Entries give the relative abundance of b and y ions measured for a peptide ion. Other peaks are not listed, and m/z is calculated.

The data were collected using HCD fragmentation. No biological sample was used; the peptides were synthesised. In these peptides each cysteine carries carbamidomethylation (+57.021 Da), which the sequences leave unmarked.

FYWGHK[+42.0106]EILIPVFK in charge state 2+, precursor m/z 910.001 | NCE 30
```text
147.113: 9 (y1),
294.181: 49 (y2),
311.139: 5 (b2),
393.250: 5 (y3),
490.302: 100 (y4),
497.218: 2 (b3),
552.269: 3 (b8^2),
554.240: 1 (b4),
603.386: 9 (y5),
608.811: 7 (b9^2),
633.384: 11 (y10^2),
661.895: 7 (y11^2),
665.353: 2 (b10^2),
691.299: 7 (b5),
716.471: 7 (y6),
754.935: 14 (y12^2),
829.555: 2 (y7),
836.466: 5 (y13^2),
861.404: 12 (b6),
958.597: 8 (y8),
990.447: 14 (b7),
1103.531: 24 (b8),
1128.703: 6 (y9),
1216.615: 39 (b9),
1265.762: 2 (y10),
1322.783: 5 (y11),
1329.699: 30 (b10),
1525.820: 2 (b12)
```

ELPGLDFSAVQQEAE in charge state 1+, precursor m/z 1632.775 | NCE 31
```text
148.060: 8 (y1),
219.098: 9 (y2),
476.199: 27 (y4),
510.292: 11 (b5),
604.257: 25 (y5),
625.319: 15 (b6),
772.388: 29 (b7),
859.420: 24 (b8),
861.395: 11 (y8),
930.457: 65 (b9),
1029.525: 73 (b10),
1157.584: 19 (b11),
1390.649: 100 (y13)
```

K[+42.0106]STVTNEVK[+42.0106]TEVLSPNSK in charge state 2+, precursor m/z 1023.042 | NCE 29
```text
234.145: 12 (y2),
258.145: 37 (b2),
348.188: 3 (y3),
359.193: 46 (b3),
445.241: 100 (y4),
458.261: 9 (b4),
532.273: 84 (y5),
645.357: 37 (y6),
744.425: 25 (y7),
802.394: 11 (b7),
873.468: 26 (y8),
901.463: 7 (b8),
974.515: 46 (y9),
1071.568: 5 (b9),
1144.621: 62 (y10),
1243.689: 35 (y11),
1372.732: 20 (y12),
1486.775: 31 (y13),
1587.822: 50 (y14),
1686.891: 4 (y15),
1787.938: 4 (y16)
```

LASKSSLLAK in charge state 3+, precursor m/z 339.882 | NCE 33
```text
147.113: 60 (y1),
185.128: 18 (b2),
218.150: 78 (y2),
331.234: 29 (y3),
373.742: 16 (y7^2),
417.258: 24 (y8^2),
452.777: 12 (y9^2),
531.350: 13 (y5),
574.320: 16 (b6),
618.382: 100 (y6),
687.404: 9 (b7),
746.477: 18 (y7),
833.509: 6 (y8)
```

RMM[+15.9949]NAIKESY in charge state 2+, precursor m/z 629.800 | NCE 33
```text
182.081: 32 (y1),
269.113: 23 (y2),
310.636: 8 (b5^2),
398.156: 5 (y3),
435.184: 2 (b3),
486.229: 2 (y8^2),
495.747: 36 (b8^2),
526.251: 27 (y4),
539.263: 20 (b9^2),
549.227: 10 (b4),
620.264: 50 (b5),
639.335: 3 (y5),
710.372: 1 (y6),
733.348: 100 (b6),
861.443: 14 (b7),
990.486: 4 (b8)
```

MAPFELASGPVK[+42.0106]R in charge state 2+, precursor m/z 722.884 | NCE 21
```text
175.119: 2 (y1),
203.085: 2 (b2),
345.224: 2 (y2),
541.346: 8 (y4),
576.249: 4 (b5),
598.367: 15 (y5),
621.846: 100 (y11^2),
657.364: 4 (y12^2),
685.399: 18 (y6),
689.333: 7 (b6),
756.436: 15 (y7),
760.370: 8 (b7),
847.402: 5 (b8),
869.520: 9 (y8),
904.423: 3 (b9),
998.563: 5 (y9),
1145.631: 2 (y10),
1242.684: 3 (y11),
1270.650: 1 (b12)
```

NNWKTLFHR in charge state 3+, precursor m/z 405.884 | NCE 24
```text
156.593: 7 (y2^2),
175.119: 20 (y1),
229.093: 19 (b2),
230.127: 22 (y3^2),
286.669: 9 (y4^2),
312.178: 50 (y2),
322.661: 2 (b5^2),
337.193: 39 (y5^2),
379.203: 2 (b6^2),
401.240: 32 (y6^2),
415.172: 6 (b3),
459.246: 100 (y3),
494.280: 80 (y7^2),
551.301: 77 (y8^2),
572.330: 28 (y4),
644.315: 14 (b5),
673.378: 63 (y5),
757.399: 7 (b6),
801.473: 16 (y6)
```

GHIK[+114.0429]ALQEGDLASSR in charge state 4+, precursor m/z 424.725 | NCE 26
```text
175.095: 3 (y3^2),
175.119: 8 (y1),
195.088: 9 (b2),
210.614: 3 (y4^2),
262.151: 12 (y2),
267.156: 1 (y5^2),
308.172: 7 (b3),
311.177: 1 (b5^2),
349.183: 100 (y3),
350.189: 14 (b9^3),
367.719: 6 (b6^2),
420.220: 41 (y4),
431.748: 6 (b7^2),
496.270: 9 (b8^2),
524.780: 2 (b9^2),
533.304: 4 (y5),
550.310: 5 (b4),
573.791: 8 (y11^2),
582.294: 49 (b10^2),
621.347: 6 (b5),
638.836: 10 (b11^2),
648.331: 2 (y6),
705.353: 2 (y7),
734.431: 9 (b6),
751.402: 2 (y13^2),
862.489: 9 (b7),
991.532: 1 (b8),
1163.580: 6 (b10)
```

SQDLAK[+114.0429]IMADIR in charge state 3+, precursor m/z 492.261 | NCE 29
```text
175.119: 12 (y1),
216.098: 27 (b2),
288.203: 97 (y2),
303.157: 3 (y5^2),
331.125: 25 (b3),
403.230: 13 (y3),
444.209: 9 (b4),
474.267: 56 (y4),
480.768: 8 (y7^2),
515.246: 12 (b5),
516.287: 6 (y8^2),
572.829: 4 (y9^2),
605.308: 100 (y5),
718.392: 50 (y6),
757.384: 14 (b6),
870.468: 8 (b7),
960.530: 5 (y7),
1031.567: 5 (y8)
```

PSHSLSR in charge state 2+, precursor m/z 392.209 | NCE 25
```text
175.119: 11 (y1),
185.092: 11 (b2),
262.151: 4 (y2),
300.167: 100 (y5^2),
322.151: 4 (b3),
343.683: 54 (y6^2),
375.235: 8 (y3),
462.267: 52 (y4),
599.326: 36 (y5),
686.358: 40 (y6)
```

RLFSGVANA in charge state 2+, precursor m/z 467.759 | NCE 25
```text
204.098: 29 (y2),
270.192: 2 (b2),
275.135: 9 (y3),
330.695: 10 (b6^2),
366.214: 12 (b7^2),
417.261: 5 (b3),
423.235: 2 (b8^2),
504.293: 3 (b4),
561.314: 35 (b5),
660.383: 100 (b6),
731.420: 67 (b7),
845.463: 8 (b8)
```